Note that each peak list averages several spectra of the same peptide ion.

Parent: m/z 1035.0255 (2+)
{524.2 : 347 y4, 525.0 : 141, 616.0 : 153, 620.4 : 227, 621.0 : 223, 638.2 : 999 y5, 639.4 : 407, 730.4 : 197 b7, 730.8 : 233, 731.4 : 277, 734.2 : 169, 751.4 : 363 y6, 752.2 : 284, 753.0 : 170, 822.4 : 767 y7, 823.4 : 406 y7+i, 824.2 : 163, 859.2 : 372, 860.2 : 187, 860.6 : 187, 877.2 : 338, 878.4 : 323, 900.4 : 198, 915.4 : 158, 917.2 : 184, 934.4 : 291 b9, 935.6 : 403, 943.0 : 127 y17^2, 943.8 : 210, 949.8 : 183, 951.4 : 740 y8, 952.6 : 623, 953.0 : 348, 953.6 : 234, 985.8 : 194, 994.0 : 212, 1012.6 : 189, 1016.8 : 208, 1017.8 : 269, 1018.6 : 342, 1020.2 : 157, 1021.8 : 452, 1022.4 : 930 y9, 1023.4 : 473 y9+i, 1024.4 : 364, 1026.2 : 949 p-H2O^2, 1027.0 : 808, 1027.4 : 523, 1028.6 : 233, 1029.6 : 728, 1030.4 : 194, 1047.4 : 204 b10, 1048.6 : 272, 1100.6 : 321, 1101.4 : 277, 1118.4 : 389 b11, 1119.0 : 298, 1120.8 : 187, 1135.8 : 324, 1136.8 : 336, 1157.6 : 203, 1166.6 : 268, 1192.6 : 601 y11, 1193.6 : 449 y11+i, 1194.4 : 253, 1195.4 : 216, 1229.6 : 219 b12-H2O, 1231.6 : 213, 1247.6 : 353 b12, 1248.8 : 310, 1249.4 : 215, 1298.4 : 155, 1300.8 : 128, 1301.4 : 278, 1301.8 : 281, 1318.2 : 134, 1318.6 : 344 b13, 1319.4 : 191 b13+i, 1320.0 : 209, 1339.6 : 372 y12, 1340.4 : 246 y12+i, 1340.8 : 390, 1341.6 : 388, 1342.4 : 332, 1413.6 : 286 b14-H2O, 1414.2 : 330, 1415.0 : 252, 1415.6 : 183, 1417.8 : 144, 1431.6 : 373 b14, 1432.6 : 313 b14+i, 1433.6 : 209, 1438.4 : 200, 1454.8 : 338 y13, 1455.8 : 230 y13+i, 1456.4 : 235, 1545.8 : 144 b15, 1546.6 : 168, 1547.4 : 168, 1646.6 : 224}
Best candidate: LATDTLDFGLAEAINTEFK
ID confidence: 0.99
Close rivals: none
Modified residues: none
Calculated mass: 2068.0365 Da
Matched intensity: 38%
Bond coverage: 11 of 18

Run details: The biological material was derived from Danio rerio. Fragmentation was carried out by CID. Fragment masses are of low resolution, good to about 0.5 m/z.